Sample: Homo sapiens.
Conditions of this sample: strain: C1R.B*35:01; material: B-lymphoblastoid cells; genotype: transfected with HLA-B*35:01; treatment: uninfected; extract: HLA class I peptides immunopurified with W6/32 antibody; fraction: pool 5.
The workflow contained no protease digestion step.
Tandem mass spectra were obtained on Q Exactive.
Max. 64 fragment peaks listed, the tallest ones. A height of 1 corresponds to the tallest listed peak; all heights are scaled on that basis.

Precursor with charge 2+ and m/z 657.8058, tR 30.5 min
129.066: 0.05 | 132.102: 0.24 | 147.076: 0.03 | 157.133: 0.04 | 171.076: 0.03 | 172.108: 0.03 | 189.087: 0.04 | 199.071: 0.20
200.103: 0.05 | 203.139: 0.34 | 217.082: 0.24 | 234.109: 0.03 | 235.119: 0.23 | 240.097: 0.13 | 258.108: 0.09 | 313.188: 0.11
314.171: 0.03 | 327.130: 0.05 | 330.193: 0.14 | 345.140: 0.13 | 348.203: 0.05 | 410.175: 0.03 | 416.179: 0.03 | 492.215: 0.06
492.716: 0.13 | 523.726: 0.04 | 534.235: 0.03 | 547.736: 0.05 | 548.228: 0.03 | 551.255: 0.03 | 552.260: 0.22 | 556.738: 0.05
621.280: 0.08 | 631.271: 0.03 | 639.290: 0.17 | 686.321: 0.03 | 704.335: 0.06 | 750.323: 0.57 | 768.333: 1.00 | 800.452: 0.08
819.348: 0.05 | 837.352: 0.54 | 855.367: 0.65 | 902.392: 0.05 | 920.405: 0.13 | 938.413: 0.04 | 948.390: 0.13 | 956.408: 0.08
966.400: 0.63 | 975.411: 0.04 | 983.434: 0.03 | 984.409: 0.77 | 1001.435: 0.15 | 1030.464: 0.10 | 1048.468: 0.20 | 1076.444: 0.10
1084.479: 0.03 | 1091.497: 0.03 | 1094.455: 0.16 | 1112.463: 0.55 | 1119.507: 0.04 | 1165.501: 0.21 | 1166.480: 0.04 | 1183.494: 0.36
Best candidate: HPLGM[Oxidation]SESEQAL - 99%
Modified residues: oxidation on M5; Calculated monoisotopic mass: 1313.5922 Da; Precursor error: +3.7 ppm; Backbone bonds with an ion: 9 of 11; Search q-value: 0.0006; Observed mass: 1313.597 Da; Residues whose order the peaks leave open: H1-P2, G4-M5
Interpreted peaks:
129.066: 0.05 = ? | 132.102: 0.24 = y1 | 147.076: 0.03 = ? | 157.133: 0.04 = ? | 171.076: 0.03 = ? | 172.108: 0.03 = internal QA-CO | 189.087: 0.04 = internal SE-CO | 199.071: 0.20 = internal SE-H2O
200.103: 0.05 = internal QA | 203.139: 0.34 = y2 | 217.082: 0.24 = internal SE | 234.109: 0.03 = ? | 235.119: 0.23 = b2 | 240.097: 0.13 = internal EQ-H2O | 258.108: 0.09 = internal EQ | 313.188: 0.11 = y3-H2O
314.171: 0.03 = y3-NH3 | 327.130: 0.05 = internal SEQ-H2O | 330.193: 0.14 = b3-H2O | 345.140: 0.13 = internal SEQ | 348.203: 0.05 = b3 | 410.175: 0.03 = ? | 416.179: 0.03 = internal SEQA | 492.215: 0.06 = ?
492.716: 0.13 = ? | 523.726: 0.04 = ? | 534.235: 0.03 = ? | 547.736: 0.05 = b10-H2O^2 | 548.228: 0.03 = b10-NH3^2 | 551.255: 0.03 = ? | 552.260: 0.22 = b5 | 556.738: 0.05 = b10^2
621.280: 0.08 = b6-H2O | 631.271: 0.03 = internal PLGM[Oxidation]SE | 639.290: 0.17 = b6 | 686.321: 0.03 = ? | 704.335: 0.06 = b7-CH4SO | 750.323: 0.57 = b7-H2O | 768.333: 1.00 = b7 | 800.452: 0.08 = ?
819.348: 0.05 = ? | 837.352: 0.54 = b8-H2O | 855.367: 0.65 = b8 | 902.392: 0.05 = ? | 920.405: 0.13 = b9-CH4SO | 938.413: 0.04 = ? | 948.390: 0.13 = ? | 956.408: 0.08 = a9
966.400: 0.63 = b9-H2O | 975.411: 0.04 = ? | 983.434: 0.03 = ? | 984.409: 0.77 = b9 | 1001.435: 0.15 = ? | 1030.464: 0.10 = ? | 1048.468: 0.20 = b10-CH4SO | 1076.444: 0.10 = ?
1084.479: 0.03 = a10 | 1091.497: 0.03 = ? | 1094.455: 0.16 = b10-H2O | 1112.463: 0.55 = b10 | 1119.507: 0.04 = b11-CH4SO | 1165.501: 0.21 = b11-H2O | 1166.480: 0.04 = b11-NH3 | 1183.494: 0.36 = b11